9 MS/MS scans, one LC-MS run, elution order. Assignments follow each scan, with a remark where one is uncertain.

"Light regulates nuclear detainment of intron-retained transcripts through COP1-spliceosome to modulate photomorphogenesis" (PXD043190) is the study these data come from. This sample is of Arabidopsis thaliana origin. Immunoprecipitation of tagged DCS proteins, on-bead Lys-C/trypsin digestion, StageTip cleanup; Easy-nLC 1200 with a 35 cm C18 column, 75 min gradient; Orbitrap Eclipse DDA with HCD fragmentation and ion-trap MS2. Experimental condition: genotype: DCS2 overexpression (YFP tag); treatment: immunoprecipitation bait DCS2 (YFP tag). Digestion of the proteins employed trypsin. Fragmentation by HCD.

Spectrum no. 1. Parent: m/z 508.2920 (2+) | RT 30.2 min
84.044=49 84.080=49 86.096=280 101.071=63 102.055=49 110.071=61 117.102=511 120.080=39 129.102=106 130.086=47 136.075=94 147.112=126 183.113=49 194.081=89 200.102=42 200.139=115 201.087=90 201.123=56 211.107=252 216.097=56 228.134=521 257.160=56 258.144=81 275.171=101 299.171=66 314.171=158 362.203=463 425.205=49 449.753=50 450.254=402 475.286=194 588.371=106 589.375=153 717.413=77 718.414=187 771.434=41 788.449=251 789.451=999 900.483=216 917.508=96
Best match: VQAEIISQK [firm]
Modifications: none; Molecular formula: C44H78N12O15; Explained intensity: 55%
What each peak is:
imm(E-H2O): 84.044
imm(K-NH3): 84.080
imm(L/I): 86.096
imm(Q): 101.071
imm(E): 102.055
y1-H2O: 129.102
y1-NH3: 130.086
y1: 147.112
internal IS-H2O: 183.113
internal QA: 200.102
a2: 200.139
internal AE: 201.087
internal IS: 201.123
b2-NH3: 211.107
internal SQ: 216.097
b2: 228.134
y2-H2O: 257.160
y2-NH3: 258.144
y2: 275.171
b3: 299.171
internal AEI: 314.171
y3: 362.203
y8-H2O++: 449.753
y4: 475.286
y5: 588.371
y6: 717.413
y7: 788.449

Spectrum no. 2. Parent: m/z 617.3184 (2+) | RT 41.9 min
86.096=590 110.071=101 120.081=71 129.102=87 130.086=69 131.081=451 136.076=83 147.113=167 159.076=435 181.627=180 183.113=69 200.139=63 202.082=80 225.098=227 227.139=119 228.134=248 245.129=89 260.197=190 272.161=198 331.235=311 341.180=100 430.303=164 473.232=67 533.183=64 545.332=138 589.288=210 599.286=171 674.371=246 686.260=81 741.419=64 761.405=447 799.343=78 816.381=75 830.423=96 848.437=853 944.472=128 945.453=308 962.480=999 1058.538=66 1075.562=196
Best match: SALNSSEDVALK [firm]
Modifications: none; Molecular formula: C51H88N14O21; Explained intensity: 79%
What each peak is:
imm(L/I): 86.096
y1-H2O: 129.102
y1-NH3: 130.086
a2: 131.081
y1: 147.113
b2: 159.076
internal LN-CO: 200.139
internal NS: 202.082
internal LN: 228.134
y2: 260.197
b3: 272.161
y3: 331.235
y4: 430.303
b5: 473.232
y5: 545.332
y6: 674.371
y7: 761.405
y8-H2O: 830.423
y8: 848.437
y9-H2O: 944.472
y9-NH3: 945.453
y9: 962.480
y10-NH3: 1058.538
y10: 1075.562

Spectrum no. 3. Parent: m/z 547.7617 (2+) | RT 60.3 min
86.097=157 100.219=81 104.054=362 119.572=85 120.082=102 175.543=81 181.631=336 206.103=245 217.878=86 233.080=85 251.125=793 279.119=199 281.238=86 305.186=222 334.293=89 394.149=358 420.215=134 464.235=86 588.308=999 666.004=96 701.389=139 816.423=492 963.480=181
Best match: MFDIPADGTK [firm]
Modifications: none; Molecular formula: C48H75N11O16S; Explained intensity: 75%
What each peak is:
imm(L/I): 86.097
imm(M): 104.054
imm(F): 120.082
a2: 251.125
b2: 279.119
y3: 305.186
b3: 394.149
y4: 420.215
y6: 588.308
y7: 701.389
y8: 816.423
y9: 963.480

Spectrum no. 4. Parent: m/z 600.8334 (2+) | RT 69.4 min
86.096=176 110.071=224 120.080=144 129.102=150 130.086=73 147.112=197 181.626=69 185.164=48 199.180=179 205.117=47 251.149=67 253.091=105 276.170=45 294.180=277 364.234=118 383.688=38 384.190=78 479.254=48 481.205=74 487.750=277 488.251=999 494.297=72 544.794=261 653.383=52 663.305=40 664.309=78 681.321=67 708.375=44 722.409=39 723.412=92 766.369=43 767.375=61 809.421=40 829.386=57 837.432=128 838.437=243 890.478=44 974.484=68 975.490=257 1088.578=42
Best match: ILHDLDTVFK [firm]
Modifications: none; Molecular formula: C56H89N13O16; Explained intensity: 44%
What each peak is:
imm(L/I): 86.096
imm(H): 110.071
imm(F): 120.080
y1-H2O: 129.102
y1-NH3: 130.086
y1: 147.112
a2: 199.180
y2-H2O: 276.170
y2: 294.180
b3: 364.234
b4: 479.254
internal HDLD: 481.205
y8++: 487.750
y4: 494.297
y6: 722.409
y7: 837.432
y8: 974.484

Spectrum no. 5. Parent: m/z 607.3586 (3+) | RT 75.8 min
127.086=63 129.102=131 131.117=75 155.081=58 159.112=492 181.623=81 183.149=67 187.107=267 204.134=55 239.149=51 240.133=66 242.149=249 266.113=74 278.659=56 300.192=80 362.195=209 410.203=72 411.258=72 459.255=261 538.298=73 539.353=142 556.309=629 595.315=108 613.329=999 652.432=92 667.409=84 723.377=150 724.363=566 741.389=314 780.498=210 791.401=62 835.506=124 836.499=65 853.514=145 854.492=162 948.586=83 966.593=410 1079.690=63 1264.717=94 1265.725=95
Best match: SVLQKPISLIQGPPGTGK [firm]
Modifications: none; Molecular formula: C82H142N22O24; Explained intensity: 83%; Species: Arabidopsis thaliana
What each peak is:
internal GP-CO: 127.086
y1-H2O: 129.102
internal GP: 155.081
a2: 159.112
b2: 187.107
y2: 204.134
internal LQ: 242.149
y6++: 278.659
b3: 300.192
y8-H2O++: 362.195
internal PPGTG: 410.203
internal PISL: 411.258
y5: 459.255
y6-H2O: 538.298
y6: 556.309
y7-H2O: 595.315
y7: 613.329
y8-H2O: 723.377
y8-NH3: 724.363
y8: 741.389
b8-H2O: 835.506
b8: 853.514
b9-H2O: 948.586
b9: 966.593
b10: 1079.690
y13: 1264.717
y13 M+1: 1265.725

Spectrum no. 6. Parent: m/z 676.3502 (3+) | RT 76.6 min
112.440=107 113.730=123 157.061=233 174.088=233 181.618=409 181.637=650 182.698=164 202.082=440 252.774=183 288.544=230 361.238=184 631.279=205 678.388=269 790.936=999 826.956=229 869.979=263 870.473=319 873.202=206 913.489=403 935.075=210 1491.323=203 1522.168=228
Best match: NSSSAPEPERLDGVINTLK [tentative]
What each peak is:
a2: 174.088
b2: 202.082
y3: 361.238
y14++: 790.936
y16++: 869.979
y16++ M+1: 870.473
y17++: 913.489

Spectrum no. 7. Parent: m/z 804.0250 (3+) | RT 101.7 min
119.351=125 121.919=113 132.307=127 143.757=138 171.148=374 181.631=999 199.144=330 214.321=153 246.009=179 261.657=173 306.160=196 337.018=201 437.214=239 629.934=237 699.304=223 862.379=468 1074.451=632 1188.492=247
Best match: VVLYDNMGAGTTNPDYFDFDR [good]
Modifications: none; Molecular formula: C107H152N26O36S; Explained intensity: 49%
What each peak is:
a2: 171.148
b2: 199.144
y3: 437.214
y5: 699.304
y6: 862.379
y8: 1074.451
y9: 1188.492

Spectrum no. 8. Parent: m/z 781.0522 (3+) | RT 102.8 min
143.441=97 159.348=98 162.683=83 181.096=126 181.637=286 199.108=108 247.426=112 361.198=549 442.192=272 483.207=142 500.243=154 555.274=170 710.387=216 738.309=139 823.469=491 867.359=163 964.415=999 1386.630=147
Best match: DANKAPILPTENLPEDFDWR [good]
Modifications: none; Molecular formula: C105H157N27O34; Explained intensity: 78%
What each peak is:
internal PT-H2O: 181.096
internal PT: 199.108
y2: 361.198
internal PTEN: 442.192
b5: 500.243
internal PTENL: 555.274
b7: 710.387
y5: 738.309
b8: 823.469
y6: 867.359
y7: 964.415

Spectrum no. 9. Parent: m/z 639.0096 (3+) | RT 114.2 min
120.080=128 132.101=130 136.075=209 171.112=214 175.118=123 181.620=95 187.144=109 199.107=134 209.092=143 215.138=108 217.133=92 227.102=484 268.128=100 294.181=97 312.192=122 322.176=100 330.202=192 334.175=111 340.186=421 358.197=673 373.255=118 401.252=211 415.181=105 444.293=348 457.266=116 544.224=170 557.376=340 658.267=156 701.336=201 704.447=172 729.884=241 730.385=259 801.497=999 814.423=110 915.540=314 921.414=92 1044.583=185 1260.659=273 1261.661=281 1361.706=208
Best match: [Acetyl]-TTIVPTSEENPFLAVVR [firm]
Modifications: acetylation on the N-terminus; Molecular formula: C86H139N21O28; Explained intensity: 82%
What each peak is:
imm(F): 120.080
internal AV: 171.112
y1: 175.118
internal TI-CO: 187.144
internal PT: 199.107
internal TI: 215.138
b2-H2O: 227.102
a3: 330.202
b3-H2O: 340.186
b3: 358.197
y3: 373.255
y7++: 401.252
internal PTSE: 415.181
y4: 444.293
b4: 457.266
internal PTSEE: 544.224
y5: 557.376
internal PTSEEN: 658.267
y6: 704.447
y13++: 729.884
y13++ M+1: 730.385
y7: 801.497
y8: 915.540
y9: 1044.583
y11: 1260.659
y11 M+1: 1261.661
y12: 1361.706